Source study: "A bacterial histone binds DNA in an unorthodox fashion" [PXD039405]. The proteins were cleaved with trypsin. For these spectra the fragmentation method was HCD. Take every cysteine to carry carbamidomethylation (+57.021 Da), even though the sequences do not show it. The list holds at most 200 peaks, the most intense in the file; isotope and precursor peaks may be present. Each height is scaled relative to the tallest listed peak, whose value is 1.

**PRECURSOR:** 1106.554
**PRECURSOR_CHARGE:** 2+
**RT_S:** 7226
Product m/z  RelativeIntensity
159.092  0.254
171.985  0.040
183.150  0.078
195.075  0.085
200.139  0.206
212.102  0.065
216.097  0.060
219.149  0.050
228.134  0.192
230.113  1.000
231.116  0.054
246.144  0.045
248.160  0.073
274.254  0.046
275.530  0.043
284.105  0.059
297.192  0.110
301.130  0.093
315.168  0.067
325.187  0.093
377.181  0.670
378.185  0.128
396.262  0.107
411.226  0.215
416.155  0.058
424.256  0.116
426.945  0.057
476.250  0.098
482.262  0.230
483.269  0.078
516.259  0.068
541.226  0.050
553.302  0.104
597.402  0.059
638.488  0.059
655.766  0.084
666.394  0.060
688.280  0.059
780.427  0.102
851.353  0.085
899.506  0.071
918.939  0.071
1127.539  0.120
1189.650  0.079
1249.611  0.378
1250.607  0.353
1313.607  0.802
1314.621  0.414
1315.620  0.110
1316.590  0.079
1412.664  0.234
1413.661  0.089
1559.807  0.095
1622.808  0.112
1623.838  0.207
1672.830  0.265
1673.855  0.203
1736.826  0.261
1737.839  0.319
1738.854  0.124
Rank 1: TQFVGGPIVGEM[+15.9949]EANLAAYTK 0.99
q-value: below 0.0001
Organism: Bdellovibrio bacteriovorus
Observed mass: 2211.093 Da
Residues whose order the peaks leave open: T1-Q2, P7-I8, G10-E11, M12-A14, T20-K21
Peak assignments: NL-CO internal (200.139); b2-H2O (212.102); NL internal (228.134); b2 (230.113); b2 M+1 (231.116); y2 (248.160); GGPI internal (325.187); b3 (377.181); b3 M+1 (378.185); y3 (411.226); b4 (476.250); y4 (482.262); y4 M+1 (483.269); y5 (553.302); y6 (666.394); y7 (780.427); b9 (899.506); y10 (1127.539); y12-CH4SO (1249.611); y12-CH4SO M+1 (1250.607); y12 (1313.607); y12 M+1 (1314.621); y12 M+2 (1315.620); y13 (1412.664); y13 M+1 (1413.661); y15 (1622.808); y17 (1736.826); y17 M+1 (1737.839); y17 M+2 (1738.854)